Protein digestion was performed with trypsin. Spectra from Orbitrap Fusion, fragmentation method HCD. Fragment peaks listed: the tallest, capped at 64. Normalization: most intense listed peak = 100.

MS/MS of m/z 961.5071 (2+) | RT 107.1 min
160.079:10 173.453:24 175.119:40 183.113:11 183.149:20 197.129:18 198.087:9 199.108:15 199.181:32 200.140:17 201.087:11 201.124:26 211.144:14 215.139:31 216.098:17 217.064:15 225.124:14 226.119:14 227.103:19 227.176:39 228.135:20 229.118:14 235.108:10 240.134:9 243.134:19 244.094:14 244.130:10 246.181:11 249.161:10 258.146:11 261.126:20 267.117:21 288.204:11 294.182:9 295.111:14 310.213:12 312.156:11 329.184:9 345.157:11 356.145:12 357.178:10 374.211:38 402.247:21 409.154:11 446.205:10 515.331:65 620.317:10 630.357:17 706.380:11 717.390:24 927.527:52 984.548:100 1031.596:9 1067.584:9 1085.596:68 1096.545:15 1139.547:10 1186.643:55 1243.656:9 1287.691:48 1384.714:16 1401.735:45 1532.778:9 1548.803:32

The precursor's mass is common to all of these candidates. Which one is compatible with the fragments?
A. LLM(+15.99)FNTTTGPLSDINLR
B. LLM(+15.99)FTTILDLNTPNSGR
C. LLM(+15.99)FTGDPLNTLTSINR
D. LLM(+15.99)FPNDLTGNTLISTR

Answer: A

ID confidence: almost certain, 99%
Fragment assignments: 175.12 is y1 | 183.11 is int LS-H2O | 183.15 is int PL-CO | 198.09 is int NT-H2O | 199.18 is a2 | 200.14 is int IN-CO | 201.12 is int LS | 211.14 is int PL | 216.10 is int NT | 227.18 is b2 | 228.14 is int IN | 229.12 is int DI | 261.13 is int LM(+15.99) | 267.12 is int M(+15.99)F-CO | 288.20 is y2 | 295.11 is int M(+15.99)F | 310.21 is b3-CH4SO | 357.18 is int TTGP | 374.21 is b3 | 402.25 is y3 | 409.15 is int M(+15.99)FN | 515.33 is y4 | 630.36 is y5 | 717.39 is y6 | 927.53 is y8 | 984.55 is y9 | 1067.58 is y10-H2O | 1085.60 is y10 | 1186.64 is y11 | 1287.69 is y12 | 1384.71 is y13-NH3 | 1401.74 is y13 | 1548.80 is y14